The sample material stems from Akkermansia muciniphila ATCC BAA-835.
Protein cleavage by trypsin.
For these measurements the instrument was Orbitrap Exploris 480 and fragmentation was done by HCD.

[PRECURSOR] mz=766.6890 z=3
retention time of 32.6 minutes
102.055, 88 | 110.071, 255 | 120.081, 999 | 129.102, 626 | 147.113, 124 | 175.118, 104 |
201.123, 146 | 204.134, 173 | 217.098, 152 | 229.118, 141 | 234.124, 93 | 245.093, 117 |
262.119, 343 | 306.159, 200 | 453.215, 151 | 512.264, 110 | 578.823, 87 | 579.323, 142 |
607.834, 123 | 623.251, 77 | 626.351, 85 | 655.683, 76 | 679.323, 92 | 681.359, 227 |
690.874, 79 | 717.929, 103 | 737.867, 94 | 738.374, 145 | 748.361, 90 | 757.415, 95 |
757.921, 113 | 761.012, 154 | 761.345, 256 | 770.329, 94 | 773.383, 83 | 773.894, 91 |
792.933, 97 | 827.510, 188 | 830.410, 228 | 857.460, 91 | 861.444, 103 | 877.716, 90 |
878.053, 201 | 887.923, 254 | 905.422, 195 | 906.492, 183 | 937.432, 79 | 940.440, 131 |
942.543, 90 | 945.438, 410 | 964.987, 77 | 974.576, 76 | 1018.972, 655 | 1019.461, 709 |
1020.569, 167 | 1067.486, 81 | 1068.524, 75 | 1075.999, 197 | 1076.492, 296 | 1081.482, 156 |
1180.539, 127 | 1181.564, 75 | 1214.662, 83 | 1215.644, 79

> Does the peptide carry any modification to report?
No reportable modification.

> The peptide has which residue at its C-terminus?
Arginine [R].

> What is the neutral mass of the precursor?
2297.045 Da, the result of (m/z minus 1.00728) times 3.

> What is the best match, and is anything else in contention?
FNFDDNALYRHPEIMEMR 0.99

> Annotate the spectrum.
mz,ion
175.118,y1
306.159,y2
679.323,y5
905.422,y7
453.215,y7++
737.867,y11++
773.383,y12++
830.410,y13++
887.923,y14++
945.438,y15++
1018.972,y16++
1075.999,y17++
262.119,b2
1181.564,y9-NH3
1067.486,y17-NH3++
245.093,b2-NH3
234.124,a2
761.012,p-NH3+++
102.055,imm(E)
110.071,imm(H)
120.081,imm(F)
738.374,y11++ iso1
761.345,p-NH3+++ iso1
1076.492,y17++ iso1

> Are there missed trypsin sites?
Yes, 1; the enzyme did not cut after R10.

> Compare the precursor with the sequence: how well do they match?
We calculate m/z 766.6859, so the error is +4.1 ppm.

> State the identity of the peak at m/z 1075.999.
m/z 1075.999 is assigned as y17++, that is, the last 17 residues (NFDDNALYRHPEIMEMR), charge 2+.